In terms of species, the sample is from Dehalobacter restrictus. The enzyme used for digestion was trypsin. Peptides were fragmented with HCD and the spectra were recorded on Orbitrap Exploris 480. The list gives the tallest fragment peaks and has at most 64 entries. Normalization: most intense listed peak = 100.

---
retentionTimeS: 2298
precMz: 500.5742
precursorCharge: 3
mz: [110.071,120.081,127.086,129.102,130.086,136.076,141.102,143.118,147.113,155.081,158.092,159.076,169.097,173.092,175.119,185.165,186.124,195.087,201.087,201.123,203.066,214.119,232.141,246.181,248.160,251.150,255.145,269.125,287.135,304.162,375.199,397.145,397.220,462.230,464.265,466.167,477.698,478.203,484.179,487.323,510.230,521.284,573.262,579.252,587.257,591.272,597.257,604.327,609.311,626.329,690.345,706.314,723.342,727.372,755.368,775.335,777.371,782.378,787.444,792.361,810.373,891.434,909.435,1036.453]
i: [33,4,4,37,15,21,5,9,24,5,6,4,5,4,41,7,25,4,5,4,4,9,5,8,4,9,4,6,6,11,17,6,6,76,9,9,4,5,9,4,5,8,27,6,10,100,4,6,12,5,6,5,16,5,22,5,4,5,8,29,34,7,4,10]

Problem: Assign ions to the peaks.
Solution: 110.071 imm. H | 158.092 y1-NH3 | 159.076 internal-SA | 173.092 internal-AE-CO | 175.119 y1 | 186.124 a2 | 195.087 internal-HG | 201.087 internal-AE | 203.066 internal-SD | 214.119 b2 | 251.150 internal-IH | 287.135 y2-NH3 | 304.162 y2 | 375.199 y3 | 397.145 internal-HGSD | 462.230 y4 | 464.265 b4 | 521.284 b5 | 573.262 y5-H2O | 587.257 y11++ | 591.272 y5 | 690.345 y6 | 706.314 b7-NH3 | 723.342 b7 | 777.371 y7 | 782.378 a8 | 792.361 b8-H2O | 810.373 b8 | 891.434 b9-H2O | 909.435 b9 | 1036.453 y10

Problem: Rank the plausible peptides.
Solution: NVIHGSDSVESAER
Match confidence: 99%

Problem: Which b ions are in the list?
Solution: b2, b4, b5, b7, b8 and b9.

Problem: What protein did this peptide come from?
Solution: Nucleoside diphosphate kinase (ndk, A0A857DFB3), residues 112 to 125.